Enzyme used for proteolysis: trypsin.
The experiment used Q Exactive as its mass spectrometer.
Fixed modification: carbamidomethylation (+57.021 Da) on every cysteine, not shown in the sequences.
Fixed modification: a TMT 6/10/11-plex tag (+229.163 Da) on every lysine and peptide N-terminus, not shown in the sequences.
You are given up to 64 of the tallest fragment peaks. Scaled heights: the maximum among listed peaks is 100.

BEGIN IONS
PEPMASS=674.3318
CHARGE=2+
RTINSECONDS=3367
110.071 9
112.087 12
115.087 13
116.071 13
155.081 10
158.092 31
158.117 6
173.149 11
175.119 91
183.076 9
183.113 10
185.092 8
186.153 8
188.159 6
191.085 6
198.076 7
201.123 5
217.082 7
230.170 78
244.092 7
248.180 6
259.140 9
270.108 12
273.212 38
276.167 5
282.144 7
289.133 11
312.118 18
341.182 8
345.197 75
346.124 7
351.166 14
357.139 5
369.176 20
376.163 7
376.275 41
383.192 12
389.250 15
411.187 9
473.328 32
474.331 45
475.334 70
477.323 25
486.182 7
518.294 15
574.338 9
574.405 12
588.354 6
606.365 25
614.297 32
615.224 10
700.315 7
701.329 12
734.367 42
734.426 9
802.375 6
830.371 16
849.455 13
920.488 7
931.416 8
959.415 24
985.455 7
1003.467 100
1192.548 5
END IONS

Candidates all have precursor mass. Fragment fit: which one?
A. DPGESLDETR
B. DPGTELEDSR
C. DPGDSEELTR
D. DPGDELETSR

DPGDSEELTR (C).

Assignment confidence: 99%
Assignments: imm. R-NH3 (112.087); y1-NH3 (158.092); y1 (175.119); intact tag (230.170); y2-NH3 (259.140); int PGD (270.108); y2 (276.167); b1 (345.197); int SEE (346.124); int PGDS (357.139); y3 (389.250); int PGDSE (486.182); y4 (518.294); b4 (614.297); int PGDSEE (615.224); b5 (701.329); y6 (734.367); a6 (802.375); b6 (830.371); a7 (931.416); b7 (959.415); y9-H2O (985.455); y9 (1003.467)